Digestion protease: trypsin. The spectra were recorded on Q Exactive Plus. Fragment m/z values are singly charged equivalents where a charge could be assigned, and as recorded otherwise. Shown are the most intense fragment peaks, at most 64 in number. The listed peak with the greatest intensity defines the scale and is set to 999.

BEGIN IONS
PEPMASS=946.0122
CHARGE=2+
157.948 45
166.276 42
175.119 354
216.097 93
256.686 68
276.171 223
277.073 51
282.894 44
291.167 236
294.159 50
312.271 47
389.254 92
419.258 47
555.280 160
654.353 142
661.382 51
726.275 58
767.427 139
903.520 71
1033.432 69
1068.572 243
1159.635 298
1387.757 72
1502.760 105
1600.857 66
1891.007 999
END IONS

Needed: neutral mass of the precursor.
Computed: 1890.010 Da. Method: (m/z − 1.00728) × 2.

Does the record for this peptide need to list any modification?
The answer is no.

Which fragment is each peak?
| m/z | ion |
|---|---|
| 291.167 | y3 |
| 419.258 | y4 |
| 661.382 | y6 |
| 903.520 | y8 |
| 1159.635 | y11 |
| 1387.757 | y13 |
| 1502.760 | y14 |
| 276.171 | b2 |
| 389.254 | b3 |
| 1600.857 | b14 |
| 1891.007 | p |

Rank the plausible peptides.
FKLDEVNAALEELKSGK
Estimated probability: 0.99